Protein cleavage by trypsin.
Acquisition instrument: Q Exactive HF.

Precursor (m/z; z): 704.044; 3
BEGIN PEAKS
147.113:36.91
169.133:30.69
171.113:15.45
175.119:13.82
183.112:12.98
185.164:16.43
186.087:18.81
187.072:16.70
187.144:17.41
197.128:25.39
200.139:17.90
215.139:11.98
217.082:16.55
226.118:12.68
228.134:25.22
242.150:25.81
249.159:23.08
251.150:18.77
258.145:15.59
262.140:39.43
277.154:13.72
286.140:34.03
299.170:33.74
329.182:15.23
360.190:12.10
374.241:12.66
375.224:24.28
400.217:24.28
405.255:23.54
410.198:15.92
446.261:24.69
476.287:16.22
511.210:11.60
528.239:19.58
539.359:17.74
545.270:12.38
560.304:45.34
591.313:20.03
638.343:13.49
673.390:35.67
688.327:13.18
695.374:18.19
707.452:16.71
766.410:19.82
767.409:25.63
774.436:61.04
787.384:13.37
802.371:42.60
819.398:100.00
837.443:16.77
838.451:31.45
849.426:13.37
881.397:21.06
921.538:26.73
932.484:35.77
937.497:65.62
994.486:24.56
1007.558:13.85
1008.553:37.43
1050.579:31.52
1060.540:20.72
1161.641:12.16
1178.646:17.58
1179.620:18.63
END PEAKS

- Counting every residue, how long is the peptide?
  Residue count: 18.

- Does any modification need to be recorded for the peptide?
  Nope.

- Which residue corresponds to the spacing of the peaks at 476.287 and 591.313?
  The residue mass of aspartate (D) is 115.027, which matches the gap of 115.026.

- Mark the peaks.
  - y1, 147.113
- y2, 262.140
- y3, 375.224
- y4, 446.261
- y5, 560.304
- y6, 673.390
- y7, 774.436
- y8, 937.497
- y9, 1050.579
- y10, 1178.646
- b3, 405.255
- b4, 476.287
- b5, 591.313
- b7, 819.398
- b7^2+, 410.198
- b8, 932.484
- b9, 1060.540
- b6-NH3, 688.327
- b7-NH3, 802.371
- b13-NH3^2+, 767.409
- internal-NA, 186.087
- internal-AD, 187.072
- internal-TI-CO, 187.144
- internal-TI-H2O, 197.128
- internal-NI-CO, 200.139
- internal-TI, 215.139
- internal-NI, 228.134
- internal-IQ, 242.150
- internal-YI-CO, 249.159
- internal-YI, 277.154
- internal-INA, 299.170
- internal-TIN, 329.182
- internal-TINA, 400.217

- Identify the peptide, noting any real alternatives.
  KYIADNNIQLYTINAIDK
Estimated probability: 99%
Close rivals: n/a